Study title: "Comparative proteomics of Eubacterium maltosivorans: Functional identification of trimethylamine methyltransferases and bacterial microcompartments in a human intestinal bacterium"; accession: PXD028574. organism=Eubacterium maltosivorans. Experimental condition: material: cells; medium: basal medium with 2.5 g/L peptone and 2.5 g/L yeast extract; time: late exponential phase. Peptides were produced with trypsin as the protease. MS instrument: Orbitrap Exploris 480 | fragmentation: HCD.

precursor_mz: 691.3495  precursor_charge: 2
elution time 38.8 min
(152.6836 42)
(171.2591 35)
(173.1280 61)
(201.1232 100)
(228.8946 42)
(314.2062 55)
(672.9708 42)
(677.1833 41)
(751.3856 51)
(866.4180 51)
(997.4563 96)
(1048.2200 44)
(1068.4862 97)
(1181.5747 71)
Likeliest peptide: SILAMDYLWNR
Confidence: secure, 99%
Other contenders: none found
PTMs: none
Precursor mass error: -1.1 ppm
Cleavages seen: 5 of 10
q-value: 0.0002
Source protein: Peptidase M16 (CPZ25_006510, A0A4P9C6H6)
Taxon: Eubacterium maltosivorans
Order taken from the database: S1-I2, Y7-R11
Fragment annotation:
173.1280	a2
201.1232	b2
314.2062	b3
751.3856	y5
866.4180	y6
997.4563	y7
1068.4862	y8
1181.5747	y9